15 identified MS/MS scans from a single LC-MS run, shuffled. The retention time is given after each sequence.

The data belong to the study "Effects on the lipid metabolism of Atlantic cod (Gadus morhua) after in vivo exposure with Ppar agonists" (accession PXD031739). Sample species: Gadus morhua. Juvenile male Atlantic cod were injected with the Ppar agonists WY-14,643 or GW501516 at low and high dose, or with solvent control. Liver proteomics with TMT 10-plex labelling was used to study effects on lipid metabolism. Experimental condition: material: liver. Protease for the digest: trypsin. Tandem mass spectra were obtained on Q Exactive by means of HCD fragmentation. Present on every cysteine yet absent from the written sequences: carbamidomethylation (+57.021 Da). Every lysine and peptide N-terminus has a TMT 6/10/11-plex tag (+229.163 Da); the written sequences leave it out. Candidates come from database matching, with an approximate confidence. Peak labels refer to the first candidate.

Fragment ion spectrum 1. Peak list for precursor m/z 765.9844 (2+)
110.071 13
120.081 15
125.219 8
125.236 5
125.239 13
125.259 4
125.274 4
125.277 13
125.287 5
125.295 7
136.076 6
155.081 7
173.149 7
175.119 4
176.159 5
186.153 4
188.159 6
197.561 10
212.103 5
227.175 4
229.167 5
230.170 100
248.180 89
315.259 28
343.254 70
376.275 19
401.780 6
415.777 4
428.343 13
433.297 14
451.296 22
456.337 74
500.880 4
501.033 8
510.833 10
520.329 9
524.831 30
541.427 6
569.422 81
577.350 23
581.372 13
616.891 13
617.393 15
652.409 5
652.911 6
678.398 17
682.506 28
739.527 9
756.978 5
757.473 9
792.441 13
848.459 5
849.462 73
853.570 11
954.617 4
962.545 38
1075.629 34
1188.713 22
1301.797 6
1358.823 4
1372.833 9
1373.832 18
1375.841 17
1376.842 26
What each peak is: 376.275: y1, 433.297: y2, 520.329: y3, 577.350: y4, 678.398: y5, 792.441: y6, 849.462: y7, 962.545: y8, 1075.629: y9, 1188.713: y10, 343.254: b1, 456.337: b2, 569.422: b3, 682.506: b4, 739.527: b5, 853.570: b6, 954.617: b7, 315.259: a1, 428.343: a2, 541.427: a3, 756.978: precursor-H2O++, 757.473: precursor-NH3++, 227.175: IL internal, 230.170: tag ion
Interpretation: LILIGNTGSGK [99%]
Eluted at 64.2 min

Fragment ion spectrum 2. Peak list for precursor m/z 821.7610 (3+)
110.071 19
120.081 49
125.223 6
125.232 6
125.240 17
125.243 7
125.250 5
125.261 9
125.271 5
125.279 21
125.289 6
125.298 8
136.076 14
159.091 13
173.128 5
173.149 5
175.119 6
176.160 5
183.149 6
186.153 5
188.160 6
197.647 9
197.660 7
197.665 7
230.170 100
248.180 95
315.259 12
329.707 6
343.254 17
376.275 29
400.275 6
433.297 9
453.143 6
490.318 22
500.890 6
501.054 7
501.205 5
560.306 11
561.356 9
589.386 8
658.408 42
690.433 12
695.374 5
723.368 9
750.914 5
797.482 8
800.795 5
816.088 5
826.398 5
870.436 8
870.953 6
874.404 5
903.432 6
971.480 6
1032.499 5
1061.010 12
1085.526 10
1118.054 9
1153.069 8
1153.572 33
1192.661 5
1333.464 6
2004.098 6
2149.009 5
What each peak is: 376.275: y1, 433.297: y2, 561.356: y4, 658.408: y5, 329.707: y5++, 1192.661: y9, 870.953: y13++, 1032.499: y15++, 1061.010: y16++, 343.254: b1, 400.275: b2, 560.306: b3, 723.368: b4, 870.436: b5, 971.480: b6, 1085.526: b7, 903.432: b12++, 797.482: y6-NH3, 315.259: a1, 695.374: a4, 816.088: precursor-NH3+++, 120.081: imm. F, 136.076: imm. Y, 159.091: imm. W, 230.170: tag ion
Interpretation: LGCYFTNWSQYRPGAGK [98%]
Eluted at 71.0 min

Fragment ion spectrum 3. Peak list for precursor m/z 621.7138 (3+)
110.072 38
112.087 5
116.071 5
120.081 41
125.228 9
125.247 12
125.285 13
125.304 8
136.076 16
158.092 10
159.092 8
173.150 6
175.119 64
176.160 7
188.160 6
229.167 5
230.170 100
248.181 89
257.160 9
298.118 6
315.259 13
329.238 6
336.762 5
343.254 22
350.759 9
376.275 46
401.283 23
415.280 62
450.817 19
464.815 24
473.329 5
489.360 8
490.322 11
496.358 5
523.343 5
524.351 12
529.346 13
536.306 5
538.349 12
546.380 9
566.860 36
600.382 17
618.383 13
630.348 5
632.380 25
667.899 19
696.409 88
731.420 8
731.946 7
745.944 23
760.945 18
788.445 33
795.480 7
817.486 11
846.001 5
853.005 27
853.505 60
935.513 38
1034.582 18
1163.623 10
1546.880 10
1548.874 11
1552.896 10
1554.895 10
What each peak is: 175.119: y1, 529.346: y5, 600.382: y6, 731.420: y7, 788.445: y8, 935.513: y9, 1034.582: y10, 1163.623: y11, 760.945: y12++, 343.254: b1, 350.759: b2++, 415.280: b3++, 464.815: b4++, 538.349: b5++, 566.860: b6++, 632.380: b7++, 667.899: b8++, 696.409: b9++, 745.944: b10++, 795.480: b11++, 158.092: y1-NH3, 257.160: y2-NH3, 315.259: a1, 112.087: imm. R-NH3, 120.081: imm. F, 230.170: tag ion
Interpretation: LKEVFGMAGVVVR [99%]
Eluted at 74.5 min

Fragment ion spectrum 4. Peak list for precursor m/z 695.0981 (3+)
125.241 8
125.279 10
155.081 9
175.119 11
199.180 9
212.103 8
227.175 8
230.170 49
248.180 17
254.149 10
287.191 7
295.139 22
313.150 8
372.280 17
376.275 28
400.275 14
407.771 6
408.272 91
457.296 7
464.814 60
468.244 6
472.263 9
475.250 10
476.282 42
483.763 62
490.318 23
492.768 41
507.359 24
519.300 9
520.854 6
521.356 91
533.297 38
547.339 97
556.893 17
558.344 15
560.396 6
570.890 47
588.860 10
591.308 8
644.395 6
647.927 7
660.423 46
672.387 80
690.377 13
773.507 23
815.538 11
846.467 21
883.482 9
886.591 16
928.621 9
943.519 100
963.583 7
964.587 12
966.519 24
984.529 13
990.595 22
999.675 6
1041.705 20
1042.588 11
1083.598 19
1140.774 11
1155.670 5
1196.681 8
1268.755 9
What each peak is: 175.119: y1, 476.282: y4, 591.308: y5, 690.377: y6, 846.467: y8, 943.519: y9, 472.263: y9++, 1042.588: y10, 1155.670: y11, 1268.755: y12, 815.538: b3, 408.272: b3++, 928.621: b4, 464.814: b4++, 1041.705: b5, 521.356: b5++, 1140.774: b6, 570.890: b6++, 647.927: b8++, 254.149: VPG internal, 468.244: PGVVD internal, 230.170: tag ion
Interpretation: IKDLLVPGVVDSLTR [99%]
Eluted at 78.7 min

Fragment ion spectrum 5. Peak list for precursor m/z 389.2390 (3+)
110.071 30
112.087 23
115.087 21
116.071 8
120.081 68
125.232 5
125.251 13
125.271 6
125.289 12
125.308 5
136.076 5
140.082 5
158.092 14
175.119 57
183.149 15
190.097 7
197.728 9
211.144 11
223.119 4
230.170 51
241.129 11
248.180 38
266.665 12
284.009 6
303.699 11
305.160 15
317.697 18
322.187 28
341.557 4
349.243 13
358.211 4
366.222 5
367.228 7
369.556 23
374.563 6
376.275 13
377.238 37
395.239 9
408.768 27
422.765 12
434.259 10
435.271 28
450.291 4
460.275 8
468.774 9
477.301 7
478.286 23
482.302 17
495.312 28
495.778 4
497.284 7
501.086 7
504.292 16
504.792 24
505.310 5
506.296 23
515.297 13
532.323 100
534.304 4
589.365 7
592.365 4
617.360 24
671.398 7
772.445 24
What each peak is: 175.119: y1, 322.187: y2, 435.271: y3, 532.323: y4, 266.665: y4++, 395.239: y6++, 377.238: b1, 478.286: b2, 317.697: b3++, 366.222: b4++, 422.765: b5++, 158.092: y1-NH3, 305.160: y2-NH3, 515.297: y4-NH3, 671.398: y5-NH3, 772.445: y6-NH3, 460.275: b2-H2O, 617.360: b3-NH3, 349.243: a1, 450.291: a2, 183.149: PL-CO internal, 211.144: PL internal, 358.211: PLF internal, 112.087: imm. R-NH3, 120.081: imm. F, 230.170: tag ion
Interpretation: FTRPLFR [99%]
Eluted at 42.9 min

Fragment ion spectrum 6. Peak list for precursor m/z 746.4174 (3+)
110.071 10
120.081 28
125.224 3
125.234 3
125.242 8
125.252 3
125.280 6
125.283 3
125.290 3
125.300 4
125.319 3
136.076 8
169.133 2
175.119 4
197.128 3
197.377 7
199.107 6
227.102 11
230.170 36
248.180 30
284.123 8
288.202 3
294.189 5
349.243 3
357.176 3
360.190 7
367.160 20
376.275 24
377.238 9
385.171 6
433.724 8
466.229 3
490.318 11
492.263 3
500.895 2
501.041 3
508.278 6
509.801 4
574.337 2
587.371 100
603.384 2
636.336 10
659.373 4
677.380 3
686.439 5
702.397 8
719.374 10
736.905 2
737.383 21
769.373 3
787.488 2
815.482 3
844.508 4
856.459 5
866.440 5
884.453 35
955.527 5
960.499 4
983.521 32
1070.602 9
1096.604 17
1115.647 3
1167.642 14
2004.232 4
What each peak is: 376.275: y1, 490.318: y2, 587.371: y3, 294.189: y3++, 686.439: y4, 787.488: y5, 844.508: y6, 1070.602: y8, 377.238: b1, 508.278: b2, 636.336: b3, 737.383: b4, 884.453: b5, 983.521: b6, 1096.604: b7, 1167.642: b8, 719.374: b4-H2O, 866.440: b5-H2O, 349.243: a1, 856.459: a5, 955.527: a6, 169.133: VP-CO internal, 197.128: VP internal, 199.107: PE-CO internal, 227.102: PE internal, 284.123: PEG internal, 385.171: PEGT internal, 120.081: imm. F, 230.170: tag ion
Interpretation: FMQTFVLAPEGTVPNK [99%]
Eluted at 79.4 min

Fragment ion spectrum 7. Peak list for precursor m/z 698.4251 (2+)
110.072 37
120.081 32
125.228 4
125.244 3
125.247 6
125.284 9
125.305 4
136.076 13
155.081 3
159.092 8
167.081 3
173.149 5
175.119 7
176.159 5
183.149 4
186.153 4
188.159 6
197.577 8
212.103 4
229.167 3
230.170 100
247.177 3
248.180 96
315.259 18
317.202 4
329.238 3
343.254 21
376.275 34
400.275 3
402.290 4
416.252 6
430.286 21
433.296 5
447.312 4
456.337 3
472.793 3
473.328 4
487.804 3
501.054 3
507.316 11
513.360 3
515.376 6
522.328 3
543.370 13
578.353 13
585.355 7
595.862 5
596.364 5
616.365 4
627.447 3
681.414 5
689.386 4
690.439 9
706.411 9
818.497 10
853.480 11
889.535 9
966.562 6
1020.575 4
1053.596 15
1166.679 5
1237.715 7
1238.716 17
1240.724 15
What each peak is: 376.275: y1, 507.316: y2, 578.353: y3, 706.411: y4, 853.480: y5, 966.562: y6, 1053.596: y7, 343.254: b1, 430.286: b2, 543.370: b3, 690.439: b4, 818.497: b5, 889.535: b6, 1020.575: b7, 689.386: y4-NH3, 315.259: a1, 402.290: a2, 515.376: a3, 120.081: imm. F, 230.170: tag ion
Interpretation: ISLFQAMK [99%]
Eluted at 74.8 min

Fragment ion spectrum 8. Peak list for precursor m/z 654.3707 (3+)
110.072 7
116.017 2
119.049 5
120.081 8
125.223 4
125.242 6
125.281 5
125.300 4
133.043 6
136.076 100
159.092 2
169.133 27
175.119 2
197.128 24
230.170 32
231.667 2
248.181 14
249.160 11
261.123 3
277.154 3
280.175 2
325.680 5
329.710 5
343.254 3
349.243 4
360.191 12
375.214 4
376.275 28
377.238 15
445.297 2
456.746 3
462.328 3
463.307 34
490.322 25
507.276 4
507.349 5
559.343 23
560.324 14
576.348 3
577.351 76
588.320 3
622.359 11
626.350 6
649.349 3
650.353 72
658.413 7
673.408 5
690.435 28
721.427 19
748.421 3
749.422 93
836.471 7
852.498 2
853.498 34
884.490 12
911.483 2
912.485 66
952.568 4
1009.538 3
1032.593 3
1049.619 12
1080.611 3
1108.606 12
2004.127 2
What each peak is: 376.275: y1, 463.307: y2, 577.351: y3, 690.435: y4, 853.498: y5, 952.568: y6, 1049.619: y7, 377.238: b1, 490.322: b2, 650.353: b3, 749.422: b4, 912.485: b5, 1009.538: b6, 1108.606: b7, 445.297: y2-H2O, 559.343: y3-H2O, 560.324: y3-NH3, 280.175: y3-H2O++, 673.408: y4-NH3, 836.471: y5-NH3, 1032.593: y7-NH3, 349.243: a1, 462.328: a2, 622.359: a3, 721.427: a4, 884.490: a5, 1080.611: a7, 169.133: PV-CO internal, 197.128: PV internal, 249.160: YL-CO internal, 261.123: YP internal, 277.154: YL internal, 360.191: VYP internal, 120.081: imm. F, 133.043: imm. C(cam), 136.076: imm. Y, 230.170: tag ion
Interpretation: FICVYPVYLNSK [99%]
Eluted at 79.4 min

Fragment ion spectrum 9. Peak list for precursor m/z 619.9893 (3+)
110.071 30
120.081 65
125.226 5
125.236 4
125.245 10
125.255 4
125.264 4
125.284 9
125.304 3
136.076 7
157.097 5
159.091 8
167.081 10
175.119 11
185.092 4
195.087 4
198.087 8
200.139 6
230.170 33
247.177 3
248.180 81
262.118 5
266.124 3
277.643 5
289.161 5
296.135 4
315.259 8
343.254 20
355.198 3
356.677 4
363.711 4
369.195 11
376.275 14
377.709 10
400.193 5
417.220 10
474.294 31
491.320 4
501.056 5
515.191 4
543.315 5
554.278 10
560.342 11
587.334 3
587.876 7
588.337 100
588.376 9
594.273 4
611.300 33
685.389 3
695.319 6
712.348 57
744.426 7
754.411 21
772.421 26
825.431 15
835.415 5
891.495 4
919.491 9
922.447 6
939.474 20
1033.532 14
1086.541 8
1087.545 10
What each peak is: 175.119: y1, 289.161: y2, 417.220: y3, 554.278: y4, 277.643: y4++, 611.300: y5, 712.348: y6, 356.677: y6++, 825.431: y7, 939.474: y8, 1086.541: y9, 343.254: b1, 474.294: b2, 588.337: b3, 685.389: b4, 772.421: b5, 919.491: b6, 1033.532: b7, 400.193: y3-NH3, 594.273: y5-NH3, 695.319: y6-NH3, 922.447: y8-NH3, 754.411: b5-H2O, 315.259: a1, 560.342: a3, 744.426: a5, 891.495: a6, 157.097: PS-CO internal, 167.081: PS-H2O internal, 185.092: PS internal, 195.087: GH internal, 262.118: FN internal, 266.124: HQ internal, 296.135: TGH internal, 110.071: imm. H, 120.081: imm. F, 230.170: tag ion, 1087.545: y9 isotope
Interpretation: LMNPSFNITGHQNR [99%]
Eluted at 50.6 min

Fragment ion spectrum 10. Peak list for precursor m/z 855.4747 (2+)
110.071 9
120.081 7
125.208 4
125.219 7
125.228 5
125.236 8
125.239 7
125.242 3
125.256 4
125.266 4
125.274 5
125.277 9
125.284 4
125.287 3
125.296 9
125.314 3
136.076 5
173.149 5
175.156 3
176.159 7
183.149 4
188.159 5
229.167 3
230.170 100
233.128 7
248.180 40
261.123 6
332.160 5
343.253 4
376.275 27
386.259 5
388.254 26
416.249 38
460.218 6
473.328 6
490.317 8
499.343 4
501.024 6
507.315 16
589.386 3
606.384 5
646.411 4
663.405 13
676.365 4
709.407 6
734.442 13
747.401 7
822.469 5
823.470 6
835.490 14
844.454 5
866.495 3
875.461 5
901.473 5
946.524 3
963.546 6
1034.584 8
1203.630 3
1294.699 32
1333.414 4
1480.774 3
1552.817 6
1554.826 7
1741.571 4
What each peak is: 376.275: y1, 507.315: y2, 606.384: y3, 663.405: y4, 734.442: y5, 835.490: y6, 963.546: y7, 1034.584: y8, 1294.699: y10, 416.249: b1, 676.365: b3, 747.401: b4, 875.461: b5, 1203.630: b9, 946.524: y7-NH3, 388.254: a1, 332.160: PYA internal, 460.218: PYAQ internal, 136.076: imm. Y, 230.170: tag ion
Interpretation: WPYAQTAGVMK [99%]
Further peaks fit a co-eluting peptide: GVLFYGPPGCGK [z=2] - 386.259: b2, 499.343: b3, 646.411: b4, 844.454: y6, 866.495: b6, 901.473: y7
Eluted at 64.0 min

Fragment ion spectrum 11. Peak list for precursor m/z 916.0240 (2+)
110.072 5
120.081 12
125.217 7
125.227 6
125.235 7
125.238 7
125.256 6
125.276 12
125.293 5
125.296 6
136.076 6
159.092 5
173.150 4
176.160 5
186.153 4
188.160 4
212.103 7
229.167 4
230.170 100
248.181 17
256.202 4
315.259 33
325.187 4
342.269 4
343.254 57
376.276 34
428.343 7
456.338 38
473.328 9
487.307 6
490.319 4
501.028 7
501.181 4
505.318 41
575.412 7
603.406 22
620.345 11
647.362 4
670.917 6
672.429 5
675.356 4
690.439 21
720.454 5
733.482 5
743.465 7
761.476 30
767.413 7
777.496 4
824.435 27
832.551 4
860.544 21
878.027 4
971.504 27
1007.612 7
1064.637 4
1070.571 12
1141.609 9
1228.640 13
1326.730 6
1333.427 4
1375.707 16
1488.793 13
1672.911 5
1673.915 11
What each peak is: 376.276: y1, 505.318: y2, 620.345: y3, 767.413: y4, 824.435: y5, 971.504: y6, 1070.571: y7, 1141.609: y8, 1228.640: y9, 1375.707: y10, 1488.793: y11, 343.254: b1, 456.338: b2, 603.406: b3, 690.439: b4, 761.476: b5, 860.544: b6, 1007.612: b7, 1064.637: b8, 1326.730: b10, 487.307: y2-H2O, 672.429: b4-H2O, 743.465: b5-H2O, 315.259: a1, 428.343: a2, 575.412: a3, 733.482: a5, 832.551: a6, 120.081: imm. F, 230.170: tag ion
Interpretation: IIFSAVFGFDEK [99%]
Eluted at 87.6 min

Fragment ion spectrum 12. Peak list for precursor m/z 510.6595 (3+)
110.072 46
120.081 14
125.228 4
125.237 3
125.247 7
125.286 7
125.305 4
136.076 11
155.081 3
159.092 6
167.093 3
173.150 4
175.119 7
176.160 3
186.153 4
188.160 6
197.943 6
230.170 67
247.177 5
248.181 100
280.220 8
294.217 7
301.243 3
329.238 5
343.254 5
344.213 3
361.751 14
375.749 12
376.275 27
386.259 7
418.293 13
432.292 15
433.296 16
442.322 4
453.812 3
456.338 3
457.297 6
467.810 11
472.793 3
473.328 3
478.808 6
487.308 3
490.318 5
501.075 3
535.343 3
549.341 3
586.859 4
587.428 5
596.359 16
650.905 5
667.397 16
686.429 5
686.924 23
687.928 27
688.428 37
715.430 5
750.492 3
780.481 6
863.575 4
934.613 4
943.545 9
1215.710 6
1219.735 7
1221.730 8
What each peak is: 376.275: y1, 433.296: y2, 596.359: y3, 667.397: y4, 780.481: y5, 943.545: y6, 587.428: b1, 294.217: b1++, 750.492: b2, 375.749: b2++, 863.575: b3, 432.292: b3++, 934.613: b4, 467.810: b4++, 549.341: b5++, 136.076: imm. Y, 230.170: tag ion
Interpretation: KYLAYGK [99%]
Eluted at 40.1 min

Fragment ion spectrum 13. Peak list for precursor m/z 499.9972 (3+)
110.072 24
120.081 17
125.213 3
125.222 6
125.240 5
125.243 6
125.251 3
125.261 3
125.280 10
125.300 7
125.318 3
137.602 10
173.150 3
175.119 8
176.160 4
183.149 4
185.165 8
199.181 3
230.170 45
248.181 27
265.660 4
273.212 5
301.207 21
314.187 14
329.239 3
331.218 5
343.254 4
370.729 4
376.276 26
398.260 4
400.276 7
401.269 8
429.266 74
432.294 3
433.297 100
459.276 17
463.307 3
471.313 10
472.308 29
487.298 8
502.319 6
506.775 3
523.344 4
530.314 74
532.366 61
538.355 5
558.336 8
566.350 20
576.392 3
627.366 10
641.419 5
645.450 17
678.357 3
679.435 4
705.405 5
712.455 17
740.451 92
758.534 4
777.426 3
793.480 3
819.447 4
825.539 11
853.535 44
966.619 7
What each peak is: 376.276: y1, 433.297: y2, 532.366: y3, 645.450: y4, 758.534: y5, 331.218: b1, 459.276: b2, 530.314: b3, 627.366: b4, 740.451: b5, 853.535: b6, 966.619: b7, 502.319: a3, 712.455: a5, 825.539: a6, 230.170: tag ion
Interpretation: TQAPLLLVGK [99%]
Eluted at 66.4 min

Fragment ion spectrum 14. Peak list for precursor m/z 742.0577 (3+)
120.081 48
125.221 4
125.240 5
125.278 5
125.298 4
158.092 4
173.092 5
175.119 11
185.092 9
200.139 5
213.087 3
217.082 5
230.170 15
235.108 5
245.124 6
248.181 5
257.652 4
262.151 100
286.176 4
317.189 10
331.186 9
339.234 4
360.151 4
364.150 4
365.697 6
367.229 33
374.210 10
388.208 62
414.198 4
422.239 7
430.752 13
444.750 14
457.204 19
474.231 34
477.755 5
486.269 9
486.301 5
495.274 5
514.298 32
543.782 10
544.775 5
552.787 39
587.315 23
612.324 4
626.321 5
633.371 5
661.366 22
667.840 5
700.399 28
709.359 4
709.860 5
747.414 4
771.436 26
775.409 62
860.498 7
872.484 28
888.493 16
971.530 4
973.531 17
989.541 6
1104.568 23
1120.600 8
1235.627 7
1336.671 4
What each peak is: 175.119: y1, 262.151: y2, 474.231: y4, 587.315: y5, 700.399: y6, 771.436: y7, 872.484: y8, 973.531: y9, 1120.600: y10, 1235.627: y11, 1336.671: y12, 367.229: b1, 514.298: b2, 257.652: b2++, 661.366: b3, 331.186: b3++, 775.409: b4, 388.208: b4++, 888.493: b5, 444.750: b5++, 989.541: b6, 495.274: b6++, 1104.568: b7, 552.787: b7++, 626.321: b8++, 158.092: y1-NH3, 245.124: y2-NH3, 360.151: y3-NH3, 457.204: y4-NH3, 971.530: b6-H2O, 486.269: b6-H2O++, 543.782: b7-H2O++, 667.840: b9-H2O++, 339.234: a1, 486.301: a2, 633.371: a3, 747.414: a4, 860.498: a5, 173.092: TA internal, 185.092: PD-CO internal, 213.087: PD internal, 217.082: TD internal, 286.176: TAL internal, 364.150: TDF internal, 120.081: imm. F, 230.170: tag ion
Interpretation: HFFNITDFTTALLPDSR [99%]
Eluted at 83.7 min

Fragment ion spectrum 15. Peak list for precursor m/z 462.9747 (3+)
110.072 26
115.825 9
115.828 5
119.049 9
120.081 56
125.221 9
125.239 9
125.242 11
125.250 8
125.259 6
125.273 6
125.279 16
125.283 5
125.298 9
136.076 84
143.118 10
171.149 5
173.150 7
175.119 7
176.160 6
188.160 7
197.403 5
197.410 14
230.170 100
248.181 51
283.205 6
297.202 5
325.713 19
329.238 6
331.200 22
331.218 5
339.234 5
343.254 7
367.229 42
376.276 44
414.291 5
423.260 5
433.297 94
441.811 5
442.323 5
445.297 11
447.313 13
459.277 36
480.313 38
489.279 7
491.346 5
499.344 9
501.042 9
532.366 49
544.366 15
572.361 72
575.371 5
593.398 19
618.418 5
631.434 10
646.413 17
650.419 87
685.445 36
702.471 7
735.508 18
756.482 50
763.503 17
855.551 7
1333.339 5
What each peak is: 376.276: y1, 433.297: y2, 532.366: y3, 631.434: y4, 702.471: y5, 331.218: b1, 459.277: b2, 572.361: b3, 685.445: b4, 756.482: b5, 855.551: b6, 544.366: a3, 230.170: tag ion
Interpretation: TQLLAVVGK [99%]
Eluted at 66.5 min